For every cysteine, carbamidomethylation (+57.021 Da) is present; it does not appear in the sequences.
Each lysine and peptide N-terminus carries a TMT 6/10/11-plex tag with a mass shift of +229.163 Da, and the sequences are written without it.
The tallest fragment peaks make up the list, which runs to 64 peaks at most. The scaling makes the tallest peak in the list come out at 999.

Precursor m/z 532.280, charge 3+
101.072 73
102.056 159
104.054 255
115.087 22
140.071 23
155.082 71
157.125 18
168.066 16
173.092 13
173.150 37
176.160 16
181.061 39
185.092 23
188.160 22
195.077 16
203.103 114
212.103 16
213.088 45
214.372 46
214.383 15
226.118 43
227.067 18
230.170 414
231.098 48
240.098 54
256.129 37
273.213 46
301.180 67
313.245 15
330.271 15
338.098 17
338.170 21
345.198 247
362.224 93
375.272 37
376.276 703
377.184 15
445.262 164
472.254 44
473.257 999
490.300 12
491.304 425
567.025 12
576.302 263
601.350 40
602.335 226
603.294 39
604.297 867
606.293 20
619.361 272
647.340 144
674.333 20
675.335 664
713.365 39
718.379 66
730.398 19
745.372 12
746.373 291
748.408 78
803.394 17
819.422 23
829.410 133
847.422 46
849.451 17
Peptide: DQMAATEQDK
Probability correct: 0.99
Other candidates: none found
Formula: C60[13C]8H113N15[15N]2O24S
Intensity explained: 88%
Bond coverage: 9 of 9
Source protein: Sarcoplasmic/endoplasmic reticulum calcium ATPase 1 (Atp2a1, Q8R429)
Protein positions: 237-246
Neutral mass: 1593.818 Da
Assignments: 376.276 is y1; 491.304 is y2; 619.361 is y3; 748.408 is y4; 849.451 is y5; 345.198 is b1; 473.257 is b2; 604.297 is b3; 675.335 is b4; 746.373 is b5; 847.422 is b6; 601.350 is y3-H2O; 602.335 is y3-NH3; 301.180 is y3-H2O²⁺; 730.398 is y4-H2O; 829.410 is b6-H2O; 445.262 is a2; 576.302 is a3; 647.340 is a4; 718.379 is a5; 819.422 is a6; 155.082 is int(AT-H2O); 173.092 is int(AT); 203.103 is int(TE-CO); 213.088 is int(TE-H2O); 231.098 is int(TE); 101.072 is immonium Q; 102.056 is immonium E; 104.054 is immonium M; 230.170 is intact tag

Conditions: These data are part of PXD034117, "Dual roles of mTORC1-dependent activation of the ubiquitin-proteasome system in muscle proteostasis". The sample material stems from Mus musculus. Recorded for this sample: material: skeletal muscle. Digestion enzyme: trypsin. The data come from Q Exactive HF.